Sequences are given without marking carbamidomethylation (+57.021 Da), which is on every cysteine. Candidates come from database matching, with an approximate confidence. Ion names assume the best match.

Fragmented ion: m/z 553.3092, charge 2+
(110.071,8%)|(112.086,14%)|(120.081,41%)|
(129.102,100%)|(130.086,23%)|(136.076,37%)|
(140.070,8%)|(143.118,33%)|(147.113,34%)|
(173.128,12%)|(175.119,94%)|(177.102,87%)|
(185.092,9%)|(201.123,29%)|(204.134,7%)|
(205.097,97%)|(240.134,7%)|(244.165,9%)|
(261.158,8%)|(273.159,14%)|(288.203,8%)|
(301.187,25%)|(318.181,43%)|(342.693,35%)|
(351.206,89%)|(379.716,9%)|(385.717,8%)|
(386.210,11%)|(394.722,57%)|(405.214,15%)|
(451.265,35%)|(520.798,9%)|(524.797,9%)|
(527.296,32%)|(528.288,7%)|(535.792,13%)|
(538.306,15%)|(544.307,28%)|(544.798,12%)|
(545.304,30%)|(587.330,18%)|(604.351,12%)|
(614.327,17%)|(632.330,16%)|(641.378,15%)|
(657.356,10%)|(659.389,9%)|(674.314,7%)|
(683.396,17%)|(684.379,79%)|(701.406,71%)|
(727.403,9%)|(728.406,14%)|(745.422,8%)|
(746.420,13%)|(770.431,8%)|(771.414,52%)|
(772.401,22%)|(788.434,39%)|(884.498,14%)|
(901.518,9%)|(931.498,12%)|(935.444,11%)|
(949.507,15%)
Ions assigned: {"175.119": "y(1)", "604.351": "y(5)", "701.406": "y(6)", "351.206": "y(6)^2+", "788.434": "y(7)", "394.722": "y(7)^2+", "901.518": "y(8)", "451.265": "y(8)^2+", "524.797": "y(9)^2+", "205.097": "b(2)", "318.181": "b(3)", "405.214": "b(4)", "931.498": "b(9)", "587.330": "y(5)-17", "683.396": "y(6)-18", "684.379": "y(6)-17", "342.693": "y(6)-17^2+", "770.431": "y(7)-18", "771.414": "y(7)-17", "385.717": "y(7)-18^2+", "386.210": "y(7)-17^2+", "884.498": "y(8)-17", "177.102": "a(2)", "544.307": "precursor-18^2+", "544.798": "precursor-17^2+", "173.128": "int(LS-28)", "185.092": "int(SP)", "201.123": "int(LS)", "261.158": "int(FL)", "527.296": "int(PSSVR)", "112.086": "immonium R-17", "120.081": "immonium F"}
Sequences that fit: {"GFLSPSSVRR": "99%"}
Modifications: none
Formula: C48H80N16O14
Theoretical neutral mass: 1104.6040 Da
Explained intensity: 66%
Cleavages seen: 6 of 9
Observed mass: 1104.604 Da

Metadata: Conditions of this sample: run type: standard. Fragment ions were generated by HCD. Source: synthetic peptides.